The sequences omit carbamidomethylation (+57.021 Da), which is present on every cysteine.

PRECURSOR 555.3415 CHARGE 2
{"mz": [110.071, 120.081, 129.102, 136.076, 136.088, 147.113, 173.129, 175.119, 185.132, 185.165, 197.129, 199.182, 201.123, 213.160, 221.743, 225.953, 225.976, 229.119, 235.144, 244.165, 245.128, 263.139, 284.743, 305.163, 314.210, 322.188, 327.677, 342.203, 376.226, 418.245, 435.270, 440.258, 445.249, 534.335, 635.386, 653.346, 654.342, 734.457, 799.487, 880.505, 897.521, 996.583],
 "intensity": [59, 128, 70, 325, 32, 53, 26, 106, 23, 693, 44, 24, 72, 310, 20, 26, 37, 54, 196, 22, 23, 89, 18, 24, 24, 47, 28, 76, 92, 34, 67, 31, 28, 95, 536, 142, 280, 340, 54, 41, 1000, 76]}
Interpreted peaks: 120.081 immonium F, 136.076 immonium Y, 173.129 internal VT-CO, 175.119 y1, 185.165 a2, 201.123 internal VT, 213.160 b2, 235.144 internal VY-CO, 263.139 internal VY, 305.163 y2-NH3, 322.188 y2, 376.226 b3, 418.245 y3-NH3, 435.270 y3, 440.258 y7-H2O^2+, 534.335 y4, 635.386 y5, 734.457 y6, 897.521 y7, 996.583 y8
Interpretation: LVYVTVLFR (0.99)
Molecular formula: C55H88N12O12 | Theoretical neutral mass: 1108.6645 Da | Precursor error: +3.6 ppm | Explained intensity: 78% | Order not shown by the fragments: none

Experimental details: The specimen is from Scophthalmus maximus. Experimental condition: material: liver lipid droplets; time: 48 hours post-injection; treatment: PBS injection (control). The proteins had been digested by trypsin. The mass spectrometer used was Q Exactive HF, with HCD as the fragmentation method.